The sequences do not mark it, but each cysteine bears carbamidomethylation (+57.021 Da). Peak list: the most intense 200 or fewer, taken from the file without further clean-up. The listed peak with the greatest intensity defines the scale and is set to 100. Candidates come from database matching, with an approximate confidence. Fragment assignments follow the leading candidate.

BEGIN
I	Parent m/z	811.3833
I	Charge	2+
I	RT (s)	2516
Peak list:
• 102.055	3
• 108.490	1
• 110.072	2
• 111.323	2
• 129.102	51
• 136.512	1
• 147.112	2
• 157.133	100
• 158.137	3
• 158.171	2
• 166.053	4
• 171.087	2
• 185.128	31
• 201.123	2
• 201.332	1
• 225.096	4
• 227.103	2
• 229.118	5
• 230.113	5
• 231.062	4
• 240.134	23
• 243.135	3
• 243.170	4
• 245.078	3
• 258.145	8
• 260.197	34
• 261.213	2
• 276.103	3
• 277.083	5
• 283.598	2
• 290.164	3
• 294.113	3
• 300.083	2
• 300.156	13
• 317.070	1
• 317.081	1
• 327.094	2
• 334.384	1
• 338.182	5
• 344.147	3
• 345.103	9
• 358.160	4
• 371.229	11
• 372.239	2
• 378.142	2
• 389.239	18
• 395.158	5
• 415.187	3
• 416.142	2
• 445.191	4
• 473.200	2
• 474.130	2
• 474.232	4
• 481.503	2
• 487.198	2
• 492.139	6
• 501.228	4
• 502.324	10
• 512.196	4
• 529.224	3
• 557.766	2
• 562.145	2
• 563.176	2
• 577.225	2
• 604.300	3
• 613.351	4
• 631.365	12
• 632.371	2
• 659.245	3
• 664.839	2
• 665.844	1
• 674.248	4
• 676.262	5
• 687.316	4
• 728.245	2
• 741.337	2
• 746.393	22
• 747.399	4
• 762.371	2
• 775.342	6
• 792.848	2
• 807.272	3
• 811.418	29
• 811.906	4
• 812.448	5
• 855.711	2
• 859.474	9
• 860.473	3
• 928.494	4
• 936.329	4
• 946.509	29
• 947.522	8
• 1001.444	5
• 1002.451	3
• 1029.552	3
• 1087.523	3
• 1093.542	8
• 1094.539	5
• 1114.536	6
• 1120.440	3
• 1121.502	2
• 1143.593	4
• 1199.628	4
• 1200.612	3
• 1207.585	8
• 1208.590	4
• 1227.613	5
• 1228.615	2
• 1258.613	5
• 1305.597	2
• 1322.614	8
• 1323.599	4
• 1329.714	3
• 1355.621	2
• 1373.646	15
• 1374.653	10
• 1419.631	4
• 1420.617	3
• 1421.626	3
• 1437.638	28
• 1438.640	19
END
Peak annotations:
m/z 260.197: y2
m/z 389.239: y3
m/z 502.324: y4
m/z 631.365: y5
m/z 746.393: y6
m/z 859.474: y7
m/z 946.509: y8
m/z 1093.542: y9
m/z 1207.585: y10
m/z 604.300: y10^2
m/z 1322.614: y11
m/z 1437.638: y12
m/z 185.128: b2
m/z 300.156: b3
m/z 415.187: b4
m/z 529.224: b5
m/z 676.262: b6
m/z 1120.440: b10
m/z 243.170: y2-17
m/z 371.229: y3-18
m/z 613.351: y5-18
m/z 928.494: y8-18
m/z 1029.552: y9-64
m/z 1143.593: y10-64
m/z 1258.613: y11-64
m/z 1305.597: y11-17
m/z 1373.646: y12-64
m/z 1419.631: y12-18
m/z 1420.617: y12-17
m/z 512.196: b5-17
m/z 157.133: a2
m/z 501.228: a5
m/z 201.123: int. SL
m/z 229.118: int. ID
m/z 231.062: int. DD
m/z 240.134: int. EK-18
m/z 243.135: int. EI
m/z 245.078: int. DE
m/z 258.145: int. EK
m/z 344.147: int. IDD
m/z 345.103: int. DDN
m/z 358.160: int. LDE
m/z 445.191: int. SLDE
m/z 492.139: int. DDNM(+15.99)
m/z 102.055: E immonium
m/z 158.137: a2 isotope
m/z 632.371: y5 isotope
m/z 747.399: y6 isotope
m/z 860.473: y7 isotope
m/z 1094.539: y9 isotope
m/z 1208.590: y10 isotope
m/z 1374.653: y12-64 isotope
m/z 1421.626: y12-17 isotope
m/z 1438.640: y12 isotope
Assignment: AIDDNM(+15.99)SLDEIEKL (prob. 99%)
Mods: oxidation on M6; Monoisotopic mass: 1620.7553 Da; Precursor error: -2.0 ppm; Cleavages seen: 11 of 13; Protein: Carbamoyl-phosphate synthase [ammonia], mitochondrial (CPS1, P31327); Location: 857-870; Taxon: Homo sapiens; Neutral mass: 1620.752 Da; Order not shown by the fragments: A1-I2, K13-L14

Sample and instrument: The sample material stems from Homo sapiens. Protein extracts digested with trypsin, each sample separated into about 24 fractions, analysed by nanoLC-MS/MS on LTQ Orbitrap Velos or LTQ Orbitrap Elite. Method used for fragmentation: HCD.